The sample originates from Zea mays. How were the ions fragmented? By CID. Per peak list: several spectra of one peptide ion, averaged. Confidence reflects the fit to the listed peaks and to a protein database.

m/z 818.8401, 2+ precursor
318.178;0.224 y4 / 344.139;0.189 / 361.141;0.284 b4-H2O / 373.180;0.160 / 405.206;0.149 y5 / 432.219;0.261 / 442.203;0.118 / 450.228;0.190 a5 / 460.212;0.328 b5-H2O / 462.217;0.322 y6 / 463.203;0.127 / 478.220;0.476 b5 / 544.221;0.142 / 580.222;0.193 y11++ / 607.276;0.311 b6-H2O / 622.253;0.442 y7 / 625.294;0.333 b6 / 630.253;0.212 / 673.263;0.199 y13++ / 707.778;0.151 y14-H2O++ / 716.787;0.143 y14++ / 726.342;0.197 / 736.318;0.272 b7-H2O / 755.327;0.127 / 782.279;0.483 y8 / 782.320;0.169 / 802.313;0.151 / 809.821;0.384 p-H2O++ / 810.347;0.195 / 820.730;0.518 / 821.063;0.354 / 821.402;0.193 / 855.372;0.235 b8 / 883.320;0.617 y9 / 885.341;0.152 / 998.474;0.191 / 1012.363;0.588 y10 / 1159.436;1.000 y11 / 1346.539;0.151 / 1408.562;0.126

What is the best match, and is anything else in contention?
GFSSVFETC[Carbamidomethyl]C[Carbamidomethyl]GSGGGK (near certain, 99%)

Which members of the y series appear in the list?
y4, y5, y6, y7, y8, y9, y10, y11, y13 and y14.

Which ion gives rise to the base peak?
That peak, m/z 1159.436, is y11: the last 11 residues (FETCCGSGGGK), charge 1+.